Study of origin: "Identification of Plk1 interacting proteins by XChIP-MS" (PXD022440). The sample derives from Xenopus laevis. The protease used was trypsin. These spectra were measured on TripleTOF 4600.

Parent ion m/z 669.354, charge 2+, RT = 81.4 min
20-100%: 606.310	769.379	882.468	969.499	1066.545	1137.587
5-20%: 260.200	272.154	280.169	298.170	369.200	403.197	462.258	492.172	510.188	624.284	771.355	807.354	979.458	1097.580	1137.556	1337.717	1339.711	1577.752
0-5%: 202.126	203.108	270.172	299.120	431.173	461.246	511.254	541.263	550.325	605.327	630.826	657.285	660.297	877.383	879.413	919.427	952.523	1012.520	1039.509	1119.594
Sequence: SIAPSIYGSSDIK, confident
Mods: none; Share of listed intensity explained: 58%; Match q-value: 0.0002; Protein: DNA replication licensing factor mcm5-A (mcm5-a, P55862); Location: 339-351; Taxon: Xenopus laevis; Precursor neutral mass: 1336.693 Da
Assigned peaks: y10 (1066.55), y7 (769.38), y11 (1137.59), y6 (606.31), y8 (882.47), y9 (969.50), y2 (260.20), y4 (462.26), internal PSIY (461.25), y11-H2O (1119.59)